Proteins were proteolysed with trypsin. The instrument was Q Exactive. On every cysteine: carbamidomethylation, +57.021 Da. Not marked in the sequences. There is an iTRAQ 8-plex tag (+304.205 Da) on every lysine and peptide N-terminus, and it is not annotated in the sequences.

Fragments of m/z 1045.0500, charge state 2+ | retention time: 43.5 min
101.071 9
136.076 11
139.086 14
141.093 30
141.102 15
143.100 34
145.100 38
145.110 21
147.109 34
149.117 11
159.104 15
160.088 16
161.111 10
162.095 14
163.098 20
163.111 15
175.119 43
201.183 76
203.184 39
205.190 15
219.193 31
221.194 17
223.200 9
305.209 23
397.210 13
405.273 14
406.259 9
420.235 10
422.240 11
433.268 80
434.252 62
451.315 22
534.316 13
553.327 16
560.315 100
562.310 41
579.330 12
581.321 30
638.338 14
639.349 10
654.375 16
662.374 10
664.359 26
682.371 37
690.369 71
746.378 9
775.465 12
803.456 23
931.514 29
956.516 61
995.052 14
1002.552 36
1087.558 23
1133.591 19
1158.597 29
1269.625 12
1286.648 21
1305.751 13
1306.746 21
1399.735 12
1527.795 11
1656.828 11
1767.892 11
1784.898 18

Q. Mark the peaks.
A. [(560.32, "y5"), (433.27, "b1"), (690.37, "b3"), (956.52, "y9"), (175.12, "y1"), (562.31, "b2"), (1002.55, "b6"), (1158.60, "y11"), (931.51, "b5"), (1087.56, "y10"), (803.46, "b4"), (1286.65, "y12"), (1133.59, "b7"), (405.27, "a1"), (534.32, "a2"), (397.21, "internal PLAD"), (1399.74, "y13"), (1269.63, "y12-NH3"), (775.47, "a4"), (1656.83, "y15"), (1527.80, "y14"), (662.37, "a3"), (746.38, "y7"), (101.07, "imm. Q")]

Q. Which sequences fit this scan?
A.
1) QEQIQAMPLADSQAVR, probability 0.99

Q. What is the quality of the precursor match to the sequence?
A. The calculated m/z comes out at 1045.0543, for an error of -4.1 ppm.

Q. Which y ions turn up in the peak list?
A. y1, y5, y7, y9, y10, y11, y12, y13, y14 and y15.

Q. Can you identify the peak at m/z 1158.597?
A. For m/z 1158.597, the assignment is y11: the last 11 residues (AMPLADSQAVR), charge 1+.

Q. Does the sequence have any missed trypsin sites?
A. No.